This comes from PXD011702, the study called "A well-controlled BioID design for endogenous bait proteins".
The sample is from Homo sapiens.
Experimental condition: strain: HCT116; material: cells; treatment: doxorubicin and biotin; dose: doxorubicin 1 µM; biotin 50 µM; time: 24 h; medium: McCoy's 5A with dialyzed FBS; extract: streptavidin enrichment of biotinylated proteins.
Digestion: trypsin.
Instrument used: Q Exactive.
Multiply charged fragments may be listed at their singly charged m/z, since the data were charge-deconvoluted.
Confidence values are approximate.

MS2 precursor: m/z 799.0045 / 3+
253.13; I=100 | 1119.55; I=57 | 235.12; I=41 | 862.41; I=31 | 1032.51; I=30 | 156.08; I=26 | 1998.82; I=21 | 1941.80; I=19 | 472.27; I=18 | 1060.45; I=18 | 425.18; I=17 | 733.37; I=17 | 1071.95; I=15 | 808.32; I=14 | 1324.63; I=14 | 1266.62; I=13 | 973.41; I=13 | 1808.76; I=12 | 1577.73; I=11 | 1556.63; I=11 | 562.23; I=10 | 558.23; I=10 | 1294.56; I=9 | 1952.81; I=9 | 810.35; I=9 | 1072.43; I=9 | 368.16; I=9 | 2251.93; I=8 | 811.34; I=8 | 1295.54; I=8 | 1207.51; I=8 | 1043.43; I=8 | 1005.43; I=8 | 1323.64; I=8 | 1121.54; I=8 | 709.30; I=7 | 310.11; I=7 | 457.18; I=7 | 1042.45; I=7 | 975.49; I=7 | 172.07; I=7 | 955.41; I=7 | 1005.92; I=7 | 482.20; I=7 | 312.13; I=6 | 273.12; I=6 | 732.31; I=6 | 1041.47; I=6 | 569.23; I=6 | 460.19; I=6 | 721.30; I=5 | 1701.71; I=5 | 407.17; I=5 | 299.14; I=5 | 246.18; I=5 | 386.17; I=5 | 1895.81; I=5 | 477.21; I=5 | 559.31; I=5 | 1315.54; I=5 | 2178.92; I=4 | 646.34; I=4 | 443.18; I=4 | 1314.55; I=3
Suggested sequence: GSGPSGGSGGGANGTSFSYTFHGDPH
Certainty: very strong, 99%
Other possibilities: none
PTMs: none
Formula: C101H139N31O38
Backbone bonds with an ion: 14 of 25
Source protein: DnaJ homolog subfamily B member 1 (DNAJB1, P25685)
Position in protein: 74-99
Taxon: Homo sapiens
Termini: one end was not made by the enzyme
Matched peaks: y1 = 156.08; int NG = 172.07; y2-H2O = 235.12; y2 = 253.13; int NGT = 273.12; b4 = 299.14; int HGD = 310.11; y3 = 368.16; b5 = 386.17; y4-H2O = 407.17; y4 = 425.18; int FHGD = 457.18; b7-H2O = 482.20; y5 = 562.23; b8-H2O = 569.23; y6 = 709.30; y7 = 810.35; y8-H2O = 955.41; y8 = 973.41; y9 = 1060.45; b24++ = 1071.95; y10 = 1207.51; y18 = 1808.76; y20 = 1952.81